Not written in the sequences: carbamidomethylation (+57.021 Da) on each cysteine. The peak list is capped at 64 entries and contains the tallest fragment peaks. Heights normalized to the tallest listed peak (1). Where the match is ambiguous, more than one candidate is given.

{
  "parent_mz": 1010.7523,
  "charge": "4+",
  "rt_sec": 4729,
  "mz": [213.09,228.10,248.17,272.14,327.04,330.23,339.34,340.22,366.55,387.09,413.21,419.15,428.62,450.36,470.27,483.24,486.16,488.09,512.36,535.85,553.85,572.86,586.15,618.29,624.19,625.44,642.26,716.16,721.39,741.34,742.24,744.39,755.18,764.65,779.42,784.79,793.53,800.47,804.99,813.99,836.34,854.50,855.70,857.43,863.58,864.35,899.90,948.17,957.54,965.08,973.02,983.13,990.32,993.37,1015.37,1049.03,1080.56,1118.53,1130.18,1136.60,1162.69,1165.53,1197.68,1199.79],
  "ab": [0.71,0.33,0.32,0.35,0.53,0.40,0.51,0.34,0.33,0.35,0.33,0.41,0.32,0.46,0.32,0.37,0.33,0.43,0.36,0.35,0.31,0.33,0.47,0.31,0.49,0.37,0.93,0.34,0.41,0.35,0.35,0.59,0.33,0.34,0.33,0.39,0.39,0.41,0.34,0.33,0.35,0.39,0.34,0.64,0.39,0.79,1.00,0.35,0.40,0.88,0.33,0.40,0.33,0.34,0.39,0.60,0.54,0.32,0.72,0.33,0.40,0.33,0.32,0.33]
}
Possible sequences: {"VLGTDVSETLM[Oxidation]VGDNYATDIMAGIN[Deamidated]AGMDTLLVHTGVTK": "moderate", "VLGTDVSETLM[Oxidation]VGDNYATDIMAGINAGMDTLLVHTGVTK at M+1": "very low"}
Either deamidation, or the instrument picked a heavier isotope.
Neutral mass: 4038.980 Da
Peaks accounted for under the best match: 213.09: b2, 248.17: y2, 486.16: b5, 642.26: y6, 741.34: y7, 854.50: y8, 1015.37: b10, 1130.18: y22 2+, 1165.53: y23 2+

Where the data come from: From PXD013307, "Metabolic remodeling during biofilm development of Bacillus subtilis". The analysed material came from Bacillus subtilis subsp. subtilis NCIB 3610 = ATCC 6051 = DSM 10. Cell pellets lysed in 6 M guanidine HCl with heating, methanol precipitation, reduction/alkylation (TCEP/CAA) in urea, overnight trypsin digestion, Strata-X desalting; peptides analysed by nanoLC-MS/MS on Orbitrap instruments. The sample: strain: NCIB 3610; material: pellicle biofilm cells; time: 28 h. Protease used: trypsin. Peptides were fragmented with HCD. Fragments were measured at unit resolution, so match them within 0.5 m/z.